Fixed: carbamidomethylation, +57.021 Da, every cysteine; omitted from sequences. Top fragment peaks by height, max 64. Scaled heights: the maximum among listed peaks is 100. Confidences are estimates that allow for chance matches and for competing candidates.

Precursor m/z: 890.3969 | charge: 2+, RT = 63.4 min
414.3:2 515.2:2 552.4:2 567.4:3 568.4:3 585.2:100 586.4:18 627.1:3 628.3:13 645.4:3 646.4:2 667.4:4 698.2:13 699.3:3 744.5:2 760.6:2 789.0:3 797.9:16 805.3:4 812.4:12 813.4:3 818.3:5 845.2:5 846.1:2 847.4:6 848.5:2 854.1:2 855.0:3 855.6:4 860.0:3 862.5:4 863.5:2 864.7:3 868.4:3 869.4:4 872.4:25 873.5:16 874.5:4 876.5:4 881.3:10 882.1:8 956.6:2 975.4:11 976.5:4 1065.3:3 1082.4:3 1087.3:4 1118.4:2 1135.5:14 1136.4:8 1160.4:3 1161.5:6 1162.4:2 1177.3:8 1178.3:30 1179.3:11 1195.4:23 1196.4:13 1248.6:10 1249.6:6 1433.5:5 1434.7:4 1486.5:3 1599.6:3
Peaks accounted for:
585.2,y5
698.2,y6 +L
812.4,y7 +N
975.4,y8 +Y
1135.5,y9 +C
1248.6,y10 +L
1433.5,y12 +GQ
805.3,b7
1082.4,b9 +YN
1195.4,b10 +L
1599.6,b14
1118.4,y9-NH3
515.2,b5-NH3
627.1,b6-H2O
628.3,b6-NH3
1065.3,b9-NH3
1177.3,b10-H2O
1178.3,b10-NH3
881.3,prec-H2O^2+
586.4,y5 isotope
699.3,y6 isotope
813.4,y7 isotope
976.5,y8 isotope
1136.4,y9 isotope
1179.3,b10-NH3 isotope
1196.4,b10 isotope
1249.6,y10 isotope
1434.7,y12 isotope
ID: CGEGQLCYNLPGSYR[Label:13C(6)]
Posterior probability: 0.99
Modifications: a heavy SILAC label on R15
Monoisotopic mass: 1778.7812 Da
Error: -1.1 ppm
Bonds covered: 8 of 14
From protein: Fibulin-2 (Fbln2, P37889)
Species: Mus musculus
Order not fixed by the main ion series: C1-E3, G4-Q5, P11-Y14

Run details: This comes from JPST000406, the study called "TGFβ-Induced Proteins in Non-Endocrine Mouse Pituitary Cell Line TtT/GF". The sample was taken from Mus musculus. The peptides result from digestion with trypsin. The peptides were measured on LTQ Orbitrap. Fragments were measured at unit resolution, so match them within 0.5 m/z.